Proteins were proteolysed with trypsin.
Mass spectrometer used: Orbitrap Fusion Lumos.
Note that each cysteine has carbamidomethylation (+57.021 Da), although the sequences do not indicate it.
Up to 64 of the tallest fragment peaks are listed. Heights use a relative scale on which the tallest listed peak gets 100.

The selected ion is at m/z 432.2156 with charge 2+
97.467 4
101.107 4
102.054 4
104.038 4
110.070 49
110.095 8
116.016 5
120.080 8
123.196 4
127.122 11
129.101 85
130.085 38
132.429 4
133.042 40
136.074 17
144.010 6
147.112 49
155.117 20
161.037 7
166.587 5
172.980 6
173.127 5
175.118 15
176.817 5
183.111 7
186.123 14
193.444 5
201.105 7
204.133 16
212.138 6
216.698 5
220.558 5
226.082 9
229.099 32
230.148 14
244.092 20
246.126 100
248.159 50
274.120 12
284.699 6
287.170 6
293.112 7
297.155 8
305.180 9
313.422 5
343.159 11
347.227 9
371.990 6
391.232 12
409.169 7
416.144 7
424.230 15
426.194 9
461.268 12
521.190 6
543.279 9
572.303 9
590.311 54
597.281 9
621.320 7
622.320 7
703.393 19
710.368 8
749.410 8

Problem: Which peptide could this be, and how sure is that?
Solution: CLENVTK (0.99)

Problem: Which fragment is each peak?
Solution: 147.112 (y_1 +K) | 248.159 (y_2 +T) | 347.227 (y_3 +V) | 461.268 (y_4 +N) | 590.311 (y_5 +E) | 703.393 (y_6 +L) | 274.120 (b_2 +CL) | 129.101 (y_1-H2O) | 130.085 (y_1-NH3) | 230.148 (y_2-H2O) | 572.303 (y_5-H2O) | 133.042 (a_1) | 246.126 (a_2) | 226.082 (internal-EN-H2O) | 244.092 (internal-EN) | 343.159 (internal-ENV) | 101.107 (immonium K) | 102.054 (immonium E)

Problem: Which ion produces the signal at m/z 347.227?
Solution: It is y_3 at m/z 347.227: the last 3 residues (VTK), charge 1+.

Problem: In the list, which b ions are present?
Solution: b2.

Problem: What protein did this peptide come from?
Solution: Candidate polysaccharide deacetylase Carbohydrate esterase family 4 (Fjoh_1625, A5FJG7), residues 164 to 170.